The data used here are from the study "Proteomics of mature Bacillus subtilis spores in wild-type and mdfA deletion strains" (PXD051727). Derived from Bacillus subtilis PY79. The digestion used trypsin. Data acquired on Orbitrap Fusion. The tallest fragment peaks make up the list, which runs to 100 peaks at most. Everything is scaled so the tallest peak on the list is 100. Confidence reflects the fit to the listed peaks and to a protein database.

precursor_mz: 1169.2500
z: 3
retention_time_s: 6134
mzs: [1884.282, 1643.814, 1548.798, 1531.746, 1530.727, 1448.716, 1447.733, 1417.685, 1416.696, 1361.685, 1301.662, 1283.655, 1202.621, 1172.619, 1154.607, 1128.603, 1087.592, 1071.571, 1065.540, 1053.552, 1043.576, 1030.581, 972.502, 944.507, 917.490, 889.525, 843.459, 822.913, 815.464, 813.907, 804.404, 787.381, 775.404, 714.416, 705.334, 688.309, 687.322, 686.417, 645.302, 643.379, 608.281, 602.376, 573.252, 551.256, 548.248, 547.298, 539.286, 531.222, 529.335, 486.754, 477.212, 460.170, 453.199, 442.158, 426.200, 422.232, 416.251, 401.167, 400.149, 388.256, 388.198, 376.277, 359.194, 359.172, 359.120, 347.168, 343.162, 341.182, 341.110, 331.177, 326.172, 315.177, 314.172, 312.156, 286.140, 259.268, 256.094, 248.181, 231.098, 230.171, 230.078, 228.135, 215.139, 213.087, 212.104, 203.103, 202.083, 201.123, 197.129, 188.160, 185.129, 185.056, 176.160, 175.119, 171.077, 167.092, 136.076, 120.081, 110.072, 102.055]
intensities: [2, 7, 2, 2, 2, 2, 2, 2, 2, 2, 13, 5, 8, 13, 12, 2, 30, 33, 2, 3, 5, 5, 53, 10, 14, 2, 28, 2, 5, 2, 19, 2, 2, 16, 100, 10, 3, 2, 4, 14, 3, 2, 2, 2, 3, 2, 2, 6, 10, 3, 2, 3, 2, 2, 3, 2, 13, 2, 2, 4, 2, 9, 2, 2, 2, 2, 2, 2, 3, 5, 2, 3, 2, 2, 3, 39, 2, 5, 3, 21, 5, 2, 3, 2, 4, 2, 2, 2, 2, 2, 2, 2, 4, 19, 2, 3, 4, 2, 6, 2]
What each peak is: 705.334 y7, 972.502 b6, 1071.571 b7, 1087.592 y11, 843.459 b5, 230.171 whole tag, 804.404 y8, 175.119 y1, 714.416 b4, 917.490 y9, 643.379 b3, 1301.662 b9, 1172.619 b8, 416.251 b1, 1154.607 b8-H2O, 944.507 a6, 529.335 b2, 688.309 y7-NH3, 1202.621 y12, 1643.814 b12, 531.222 int PGGFGD, 815.464 a5, 1283.655 b9-H2O, 1043.576 a7, 230.078 int N(deam)N, 212.104 int PGG, 388.256 a1, 687.322 y7-H2O, 608.281 y6, 286.140 int DGI, 341.110 int EN(deam)N-H2O, 215.139 int LT, 460.170 int TEN(deam)N, 231.098 int TE, 1053.552 b7-H2O, 228.135 int IN, 120.081 F immonium, 213.087 int TE-H2O, 1531.746 y16-NH3, 551.256 y5, 197.129 int VP, 822.913 y17-NH3++, 477.212 y4-NH3, 202.083 int N(deam)N-CO, 343.162 int N(deam)NI, 1416.696 b10, 314.172 int IAE, 185.129 int IA, 1530.727 b11, 203.103 int TE-CO, 201.123 int VT, 102.055 E immonium, 359.172 int PGGF, 347.168 y3, 359.120 int EN(deam)N, 1447.733 y15, 359.194 int LTSG, 686.417 a4, 787.381 y8-NH3
Likeliest peptide: (tmt)-WINAEEVTEN(deam)NIAELTSGTDGIIVPGGFGDR picked at isotope +1
Confidence: 75%
Runners-up: (tmt)-WINAEEVTENN(deam)IAELTSGTDGIIVPGGFGDR picked at isotope +1 [15%]
Source protein: CTP synthase (pyrG, P13242)
Residues: 328-358
Observed mass: 3504.728 Da (M+1 peak)